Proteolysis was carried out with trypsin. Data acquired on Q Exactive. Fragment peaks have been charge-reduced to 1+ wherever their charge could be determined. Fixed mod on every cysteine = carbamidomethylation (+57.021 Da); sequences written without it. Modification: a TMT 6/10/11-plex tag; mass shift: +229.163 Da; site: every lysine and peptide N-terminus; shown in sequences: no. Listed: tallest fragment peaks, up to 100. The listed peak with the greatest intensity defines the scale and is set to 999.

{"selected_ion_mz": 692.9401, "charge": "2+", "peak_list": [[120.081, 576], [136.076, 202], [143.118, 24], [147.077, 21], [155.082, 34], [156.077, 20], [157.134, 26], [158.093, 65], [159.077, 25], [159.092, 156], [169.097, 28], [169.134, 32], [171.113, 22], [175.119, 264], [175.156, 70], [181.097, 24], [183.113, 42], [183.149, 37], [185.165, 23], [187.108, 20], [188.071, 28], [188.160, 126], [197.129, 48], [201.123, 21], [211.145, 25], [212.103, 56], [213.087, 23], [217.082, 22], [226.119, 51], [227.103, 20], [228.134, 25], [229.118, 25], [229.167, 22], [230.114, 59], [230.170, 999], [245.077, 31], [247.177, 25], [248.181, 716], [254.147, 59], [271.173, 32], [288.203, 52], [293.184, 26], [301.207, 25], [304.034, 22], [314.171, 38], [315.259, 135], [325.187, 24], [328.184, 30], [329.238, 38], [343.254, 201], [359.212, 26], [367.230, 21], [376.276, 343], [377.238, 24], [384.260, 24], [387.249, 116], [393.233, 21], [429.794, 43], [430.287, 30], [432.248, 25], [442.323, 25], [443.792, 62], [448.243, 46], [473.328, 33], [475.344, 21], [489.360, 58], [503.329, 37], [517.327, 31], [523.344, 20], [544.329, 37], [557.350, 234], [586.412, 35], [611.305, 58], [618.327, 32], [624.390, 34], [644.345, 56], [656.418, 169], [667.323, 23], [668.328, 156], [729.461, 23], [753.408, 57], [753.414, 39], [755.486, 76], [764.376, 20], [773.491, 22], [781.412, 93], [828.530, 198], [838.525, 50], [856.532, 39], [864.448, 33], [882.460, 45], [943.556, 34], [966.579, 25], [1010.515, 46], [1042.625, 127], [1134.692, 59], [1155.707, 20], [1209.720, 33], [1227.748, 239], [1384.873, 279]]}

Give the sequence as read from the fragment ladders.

The precursor, m/z 692.9401 with charge state 2+, has neutral mass 1383.866 Da.

y ions read from the C-terminal end; the starting point is water plus a proton (19.018):
y1 175.119: +156.101 = R
y2 288.203: +113.084 = L/I
y ion 729.461: +441.258 = a gap, not read here
y ion 828.530: +99.069 = V
y ion 943.556: +115.026 = D
y ion 1042.625: +99.069 = V
From the last y ion to the whole peptide (MH+): 342.25 = L/I with the terminal +229.16

b ions, from the N-terminus, starting at a proton (1.007):
b1 343.254: +342.247 = L/I with the terminal +229.16
b2 442.323: +99.069 = V
b3 557.350: +115.027 = D
b4 656.418: +99.068 = V
b5 755.486: +99.068 = V
b6 856.532: +101.046 = T

Across the two ladders, b 856.532 to the complement of y 288.203: 241.15 = possibly L/I + Q (order not shown)

Together the steps give LVDVVT{241.15}LR, with each open stretch written as its mass. L stands for leucine or isoleucine, which have the same mass.

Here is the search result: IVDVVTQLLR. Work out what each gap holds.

QL accounts for the 241.15 gap (calc. 241.143).
Peptide mass: 1383.865 Da (calculated).

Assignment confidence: very high, 99%
Fragment ions: 175.12 is y1; 288.20 is y2; 729.46 is y6; 828.53 is y7; 943.56 is y8; 1042.63 is y9; 343.25 is b1; 442.32 is b2; 557.35 is b3; 656.42 is b4; 755.49 is b5; 856.53 is b6; 158.09 is y1-17; 271.17 is y2-17; 384.26 is y3-17; 838.53 is b6-18; 966.58 is b7-18; 315.26 is a1; 1384.87 is p; 314.17 is internal-VDV; 230.17 is tag ion